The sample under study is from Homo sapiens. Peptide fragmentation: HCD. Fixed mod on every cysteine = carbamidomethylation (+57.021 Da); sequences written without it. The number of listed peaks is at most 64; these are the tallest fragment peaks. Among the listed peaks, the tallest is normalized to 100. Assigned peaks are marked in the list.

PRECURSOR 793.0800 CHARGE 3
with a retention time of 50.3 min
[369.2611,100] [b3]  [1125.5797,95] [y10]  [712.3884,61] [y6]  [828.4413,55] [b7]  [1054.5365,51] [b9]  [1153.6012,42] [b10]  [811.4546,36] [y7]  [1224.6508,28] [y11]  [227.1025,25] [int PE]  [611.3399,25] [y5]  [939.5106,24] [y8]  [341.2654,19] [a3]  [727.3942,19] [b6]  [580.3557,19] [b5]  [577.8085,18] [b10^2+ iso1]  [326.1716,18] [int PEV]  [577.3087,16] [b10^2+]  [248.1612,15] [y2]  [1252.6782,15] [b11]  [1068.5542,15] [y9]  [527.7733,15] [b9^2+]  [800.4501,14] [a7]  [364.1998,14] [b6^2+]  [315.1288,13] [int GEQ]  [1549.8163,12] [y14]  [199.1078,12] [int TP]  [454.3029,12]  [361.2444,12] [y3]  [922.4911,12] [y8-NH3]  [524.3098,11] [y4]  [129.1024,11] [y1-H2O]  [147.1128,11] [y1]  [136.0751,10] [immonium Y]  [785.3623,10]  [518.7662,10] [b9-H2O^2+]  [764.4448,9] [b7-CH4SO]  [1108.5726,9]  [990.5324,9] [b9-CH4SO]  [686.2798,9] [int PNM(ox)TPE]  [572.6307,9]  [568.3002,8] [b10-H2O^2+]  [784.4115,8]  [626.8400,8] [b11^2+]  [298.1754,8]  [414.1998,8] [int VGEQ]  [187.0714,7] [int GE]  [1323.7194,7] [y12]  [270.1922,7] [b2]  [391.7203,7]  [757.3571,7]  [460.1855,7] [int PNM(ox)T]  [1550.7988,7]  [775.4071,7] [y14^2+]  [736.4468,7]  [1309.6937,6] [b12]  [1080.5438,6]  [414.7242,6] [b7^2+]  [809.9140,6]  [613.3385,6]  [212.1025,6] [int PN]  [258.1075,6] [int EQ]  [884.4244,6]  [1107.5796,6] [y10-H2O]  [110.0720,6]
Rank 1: RLVPNM(ox)TPEVVGEQVTSYLTK - 0.90
Formula: C104H173N27O34S
Calculated mass: 2376.2359 Da
Precursor error: -7.5 ppm
Matched intensity: 90%
Protein match: Cytosolic non-specific dipeptidase (CNDP2, Q96KP4)